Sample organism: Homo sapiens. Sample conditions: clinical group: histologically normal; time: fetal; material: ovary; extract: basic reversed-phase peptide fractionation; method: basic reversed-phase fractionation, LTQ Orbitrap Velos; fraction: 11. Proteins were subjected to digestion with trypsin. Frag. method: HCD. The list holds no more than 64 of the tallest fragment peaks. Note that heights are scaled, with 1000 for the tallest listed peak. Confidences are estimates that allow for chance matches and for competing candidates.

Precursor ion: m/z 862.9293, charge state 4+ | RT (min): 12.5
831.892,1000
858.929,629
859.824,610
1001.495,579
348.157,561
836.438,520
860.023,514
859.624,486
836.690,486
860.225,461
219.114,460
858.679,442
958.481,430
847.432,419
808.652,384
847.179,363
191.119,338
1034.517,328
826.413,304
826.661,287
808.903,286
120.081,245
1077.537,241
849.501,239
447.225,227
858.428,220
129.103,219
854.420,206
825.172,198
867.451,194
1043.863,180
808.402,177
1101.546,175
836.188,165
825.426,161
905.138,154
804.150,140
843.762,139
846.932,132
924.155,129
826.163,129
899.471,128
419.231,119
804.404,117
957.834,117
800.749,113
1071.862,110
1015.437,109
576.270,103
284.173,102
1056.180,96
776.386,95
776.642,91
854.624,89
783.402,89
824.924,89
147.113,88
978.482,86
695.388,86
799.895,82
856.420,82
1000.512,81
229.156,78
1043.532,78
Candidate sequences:
1. FAEVEC(cam)LAESHQHLSKESM(ox)AGNKPANAVLHK: fairly confident, 90%
PTMs: carbamidomethylation on C6 and oxidation on M19
Elemental formula: C147H234N44O48S2
Monoisotopic mass: 3447.6664 Da
Source protein: Chromodomain-helicase-DNA-binding protein 4 (CHD4, Q14839)
Residues whose order the peaks leave open: L7-A8, S10-L14, S15-K23, P24-L29
Fragment matches: 120.081 is immonium F; 129.103 is y1-H2O; 147.113 is y1; 191.119 is a2; 219.114 is b2; 284.173 is y2; 348.157 is b3; 419.231 is a4; 447.225 is b4; 576.270 is b5; 783.402 is y15-NH3(2+); 800.749 is y22(3+); 808.402 is y29(4+); 808.652 is y29(4+) 13C; 808.903 is y29(4+) 13C2; 826.163 is y30(4+); 826.413 is y30(4+) 13C; 826.661 is y30(4+) 13C2; 843.762 is y23(3+); 846.932 is precursor-CH4SO(4+); 847.179 is precursor-CH4SO(4+) 13C; 847.432 is precursor-CH4SO(4+) 13C2; 849.501 is y8; 858.428 is precursor-H2O(4+); 858.679 is precursor-NH3(4+); 858.929 is precursor-NH3(4+) 13C; 899.471 is y17(2+); 905.138 is y25(3+); 958.481 is y26(3+); 1001.495 is y27(3+); 1034.517 is y28(3+); 1077.537 is y29(3+)